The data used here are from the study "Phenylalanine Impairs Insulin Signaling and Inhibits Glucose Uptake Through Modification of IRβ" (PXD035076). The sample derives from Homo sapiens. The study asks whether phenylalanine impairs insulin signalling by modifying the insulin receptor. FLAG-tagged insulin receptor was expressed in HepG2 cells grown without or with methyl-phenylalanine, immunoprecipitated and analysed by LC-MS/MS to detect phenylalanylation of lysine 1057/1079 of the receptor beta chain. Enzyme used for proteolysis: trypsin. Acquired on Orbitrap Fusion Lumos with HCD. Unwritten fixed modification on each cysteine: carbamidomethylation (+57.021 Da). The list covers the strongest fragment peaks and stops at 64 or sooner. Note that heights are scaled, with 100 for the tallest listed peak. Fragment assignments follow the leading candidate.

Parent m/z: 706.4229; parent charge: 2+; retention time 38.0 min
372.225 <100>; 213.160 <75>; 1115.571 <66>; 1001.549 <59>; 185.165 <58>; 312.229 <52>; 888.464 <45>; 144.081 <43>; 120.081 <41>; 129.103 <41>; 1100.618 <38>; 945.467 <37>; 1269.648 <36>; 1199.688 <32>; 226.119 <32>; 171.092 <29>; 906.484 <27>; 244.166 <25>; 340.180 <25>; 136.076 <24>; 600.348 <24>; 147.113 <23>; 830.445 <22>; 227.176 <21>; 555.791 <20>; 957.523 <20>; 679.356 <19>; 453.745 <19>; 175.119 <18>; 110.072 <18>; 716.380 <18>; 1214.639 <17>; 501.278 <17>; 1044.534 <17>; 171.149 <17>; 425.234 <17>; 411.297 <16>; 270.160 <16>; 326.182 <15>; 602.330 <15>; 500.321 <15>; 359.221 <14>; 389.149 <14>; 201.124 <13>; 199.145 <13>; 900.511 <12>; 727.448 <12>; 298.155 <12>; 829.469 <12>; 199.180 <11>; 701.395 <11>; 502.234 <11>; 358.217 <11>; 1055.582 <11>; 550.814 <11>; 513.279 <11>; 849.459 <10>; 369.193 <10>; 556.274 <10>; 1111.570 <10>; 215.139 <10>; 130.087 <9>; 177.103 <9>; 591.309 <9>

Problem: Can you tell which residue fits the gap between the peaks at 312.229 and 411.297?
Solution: Here the gap is 99.068, a match for valine (V) with its residue mass of 99.068.

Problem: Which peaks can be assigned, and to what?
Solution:
ion	m/z
y1-H2O	129.10
y1-NH3	130.09
y1	147.11
a2	185.17
b2	213.16
b3	312.23
y3	372.23
int LCN(deam)	389.15
b4	411.30
y4	500.32
y8^2	501.28
int LCN(deam)L	502.23
y9^2	550.81
y10^2	600.35
y7	888.46
y8	1001.55
y9	1100.62
y10	1199.69

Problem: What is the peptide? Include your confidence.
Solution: LVVVLCN(deam)LKPQK 0.95

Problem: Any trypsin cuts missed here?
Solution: No.

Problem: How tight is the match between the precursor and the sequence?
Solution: The expected m/z is 706.4207, making the error +3.1 ppm.

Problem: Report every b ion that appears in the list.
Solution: b2, b3 and b4.